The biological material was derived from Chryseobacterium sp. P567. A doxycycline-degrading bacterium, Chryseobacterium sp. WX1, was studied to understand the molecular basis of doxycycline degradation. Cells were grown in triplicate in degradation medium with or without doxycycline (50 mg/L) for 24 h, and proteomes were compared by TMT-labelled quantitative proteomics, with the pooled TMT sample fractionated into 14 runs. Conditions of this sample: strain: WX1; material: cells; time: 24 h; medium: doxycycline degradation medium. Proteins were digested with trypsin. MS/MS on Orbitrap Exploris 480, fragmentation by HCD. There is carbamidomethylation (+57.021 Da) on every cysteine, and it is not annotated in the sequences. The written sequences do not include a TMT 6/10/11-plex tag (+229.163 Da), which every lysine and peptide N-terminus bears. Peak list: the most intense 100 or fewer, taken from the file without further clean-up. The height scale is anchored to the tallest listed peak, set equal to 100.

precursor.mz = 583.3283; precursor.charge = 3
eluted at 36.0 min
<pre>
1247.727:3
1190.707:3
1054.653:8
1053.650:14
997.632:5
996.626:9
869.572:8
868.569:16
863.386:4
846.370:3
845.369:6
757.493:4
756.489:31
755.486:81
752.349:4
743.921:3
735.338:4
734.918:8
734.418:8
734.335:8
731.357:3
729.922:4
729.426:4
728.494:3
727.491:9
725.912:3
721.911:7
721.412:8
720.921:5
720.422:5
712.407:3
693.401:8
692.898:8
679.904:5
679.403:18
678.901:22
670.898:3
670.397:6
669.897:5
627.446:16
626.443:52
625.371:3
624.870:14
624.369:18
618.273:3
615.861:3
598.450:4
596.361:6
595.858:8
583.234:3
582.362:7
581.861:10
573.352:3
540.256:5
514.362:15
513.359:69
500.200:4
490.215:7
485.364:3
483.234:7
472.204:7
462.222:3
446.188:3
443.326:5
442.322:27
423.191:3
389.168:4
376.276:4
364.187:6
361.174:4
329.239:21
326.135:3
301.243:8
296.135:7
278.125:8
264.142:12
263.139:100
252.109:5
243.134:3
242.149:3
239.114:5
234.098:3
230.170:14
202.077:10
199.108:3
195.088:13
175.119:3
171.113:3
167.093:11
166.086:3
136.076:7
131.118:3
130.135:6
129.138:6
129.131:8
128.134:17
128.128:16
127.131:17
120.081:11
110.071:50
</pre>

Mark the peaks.
166.086 [y1 +F], 263.139 [y2 +P], 364.187 [y3 +T], 752.349 [y7], 329.239 [b1 +V], 442.322 [b2 +I], 513.359 [b3 +A], 626.443 [b4 +L], 755.486 [b5 +E], 868.569 [b6 +L], 996.626 [b7 +Q], 1053.650 [b8 +G], 1190.707 [b9 +H], 595.858 [b9^2], 1247.727 [b10 +G], 624.369 [b10^2], 692.898 [b11^2 +H], 483.234 [y4-H2O], 540.256 [y5-H2O], 734.335 [y7-H2O], 863.386 [y8-NH3], 615.861 [b10-NH3^2], 734.418 [b12-H2O^2], 301.243 [a1], 485.364 [a3], 598.450 [a4], 727.491 [a5], 167.093 [internal GH-CO], 171.113 [internal TP-CO], 195.088 [internal GH], 199.108 [internal TP], 239.114 [internal HT], 242.149 [internal LQ], 243.134 [internal LE], 252.109 [internal GHG], 278.125 [internal GHT-H2O], 296.135 [internal GHT], 389.168 [internal GHGH], 110.071 [immonium H], 120.081 [immonium F], 230.170 [cleaved tag], 127.131 [tag reporter], 128.128 [tag reporter], 128.134 [tag reporter], 129.131 [tag reporter], 129.138 [tag reporter], 130.135 [tag reporter], 264.142 [y2 13C], 443.326 [b2 13C], 514.362 [b3 13C], 596.361 [b9^2 13C], 624.870 [b10^2 13C], 625.371 [b10^2 13C2], 627.446 [b4 13C], 693.401 [b11^2 13C], 728.494 [a5 13C], 734.918 [b12-H2O^2 13C], 735.338 [y7-H2O 13C], 756.489 [b5 13C], 757.493 [b5 13C2], 869.572 [b6 13C], 997.632 [b7 13C], 1054.653 [b8 13C]

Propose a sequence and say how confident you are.
VIALELQGHGHTPF, almost certain

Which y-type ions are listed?
y1, y2, y3 and y7.

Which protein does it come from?
Alpha/beta hydrolase (EU348_21040, A0A411DT76, Chryseobacterium indologenes), residues 80 to 93.

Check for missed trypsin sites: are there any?
Missed cleavages: none.